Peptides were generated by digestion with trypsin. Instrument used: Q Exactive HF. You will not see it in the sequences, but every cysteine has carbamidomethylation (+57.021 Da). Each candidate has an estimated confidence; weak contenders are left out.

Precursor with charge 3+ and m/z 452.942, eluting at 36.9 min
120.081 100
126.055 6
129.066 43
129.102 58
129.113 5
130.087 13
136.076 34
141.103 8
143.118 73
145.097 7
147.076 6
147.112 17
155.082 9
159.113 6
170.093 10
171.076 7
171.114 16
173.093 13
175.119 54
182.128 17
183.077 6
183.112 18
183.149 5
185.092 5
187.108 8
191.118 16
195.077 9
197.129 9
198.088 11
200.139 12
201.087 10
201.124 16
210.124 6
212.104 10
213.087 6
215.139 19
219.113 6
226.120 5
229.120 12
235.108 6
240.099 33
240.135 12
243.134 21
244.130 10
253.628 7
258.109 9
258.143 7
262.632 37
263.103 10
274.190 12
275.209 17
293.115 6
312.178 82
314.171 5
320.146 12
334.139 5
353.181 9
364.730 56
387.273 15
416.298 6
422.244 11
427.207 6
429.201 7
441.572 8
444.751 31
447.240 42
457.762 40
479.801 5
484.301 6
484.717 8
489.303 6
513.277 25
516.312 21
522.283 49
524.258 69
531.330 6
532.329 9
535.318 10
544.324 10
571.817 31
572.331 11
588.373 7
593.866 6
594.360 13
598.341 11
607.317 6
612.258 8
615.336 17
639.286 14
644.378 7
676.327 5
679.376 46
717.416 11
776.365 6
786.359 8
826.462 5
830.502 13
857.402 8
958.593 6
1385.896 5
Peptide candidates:
1. GLVEKLEVVDKK	90%
Elemental formula: C61H109N15O19
Backbone bonds with an ion: 10 of 11
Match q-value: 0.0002
Observed mass: 1355.804 Da
Annotated peaks:
* 129.102 = y1-H2O
* 130.087 = y1-NH3
* 143.118 = a2
* 147.112 = y1
* 171.114 = b2
* 187.108 = y3-NH3++
* 275.209 = y2
* 479.801 = y8++
* 484.301 = b9++
* 489.303 = y4
* 535.318 = y9-H2O++
* 544.324 = y9++
* 588.373 = y5
* 593.866 = y10++
* 717.416 = y6
* 830.502 = y7
* 958.593 = y8